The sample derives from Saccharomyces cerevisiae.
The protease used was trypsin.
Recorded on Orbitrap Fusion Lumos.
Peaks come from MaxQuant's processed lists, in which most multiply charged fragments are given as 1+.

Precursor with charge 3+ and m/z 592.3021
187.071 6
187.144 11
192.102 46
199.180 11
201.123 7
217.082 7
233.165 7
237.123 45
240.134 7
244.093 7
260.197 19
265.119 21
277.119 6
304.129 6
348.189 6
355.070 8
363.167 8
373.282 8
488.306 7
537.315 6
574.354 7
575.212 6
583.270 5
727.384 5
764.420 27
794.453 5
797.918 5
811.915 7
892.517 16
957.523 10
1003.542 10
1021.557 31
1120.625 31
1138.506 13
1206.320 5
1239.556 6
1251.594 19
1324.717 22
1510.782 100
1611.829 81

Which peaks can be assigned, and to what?
260.20 is y2; 373.28 is y3; 187.14 is y3++; 488.31 is y4; 764.42 is y6; 892.52 is y7; 1021.56 is y8; 1120.63 is y9; 1324.72 is y11; 727.38 is y12++; 1510.78 is y13; 1611.83 is y14; 265.12 is b2; 1003.54 is y8-H2O; 304.13 is b3-H2O; 237.12 is a2; 187.07 is GE internal; 244.09 is GEG internal; 277.12 is FE internal

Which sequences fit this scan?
{"YTGEGFVEKFEDILK": "99%"}

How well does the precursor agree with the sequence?
Taking 592.3014 as the calculated m/z, the error equals +1.1 ppm.

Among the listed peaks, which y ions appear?
y2, y3, y4, y6, y7, y8, y9, y11, y12, y13 and y14.